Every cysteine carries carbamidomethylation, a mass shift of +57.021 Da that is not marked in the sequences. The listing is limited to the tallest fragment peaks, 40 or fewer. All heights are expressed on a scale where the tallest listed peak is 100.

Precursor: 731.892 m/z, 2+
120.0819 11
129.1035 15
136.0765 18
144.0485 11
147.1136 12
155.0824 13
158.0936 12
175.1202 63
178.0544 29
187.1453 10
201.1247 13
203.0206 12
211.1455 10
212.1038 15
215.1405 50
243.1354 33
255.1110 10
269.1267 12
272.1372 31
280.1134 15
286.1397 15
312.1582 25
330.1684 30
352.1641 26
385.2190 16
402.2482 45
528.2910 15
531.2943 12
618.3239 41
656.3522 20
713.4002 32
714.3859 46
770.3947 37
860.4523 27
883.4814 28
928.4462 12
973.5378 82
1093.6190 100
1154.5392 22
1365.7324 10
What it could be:
1. PGGGTPLLNGAGPGAAR | 99%
Modifications: none
Monoisotopic mass: 1461.7688 Da
Share of listed intensity explained: 34%
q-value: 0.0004
Precursor neutral mass: 1461.769 Da
Residues the ladder does not order: P6-L7, G10-A11, G12-A16
Peaks accounted for: 175.1202 (y1); 528.2910 (y6); 656.3522 (y8); 770.3947 (y9); 883.4814 (y10); 1093.6190 (y12); 1365.7324 (y16); 155.0824 (b2); 212.1038 (b3); 269.1267 (b4); 158.0936 (y1-NH3); 352.1641 (b5-H2O)

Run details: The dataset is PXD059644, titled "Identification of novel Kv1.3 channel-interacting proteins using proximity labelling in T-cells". The sample analysed here came from Homo sapiens. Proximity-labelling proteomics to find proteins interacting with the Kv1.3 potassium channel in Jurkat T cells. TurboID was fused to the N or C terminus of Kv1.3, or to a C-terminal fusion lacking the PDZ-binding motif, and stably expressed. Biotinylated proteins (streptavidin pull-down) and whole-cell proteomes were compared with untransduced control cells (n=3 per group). Sample details: strain: Jurkat clone E6-1; material: cells; medium: RPMI-1640 with 10% FBS. Digestion protease: trypsin. The instrument was Q Exactive. Peaks come from MaxQuant's processed lists, in which most multiply charged fragments are given as 1+.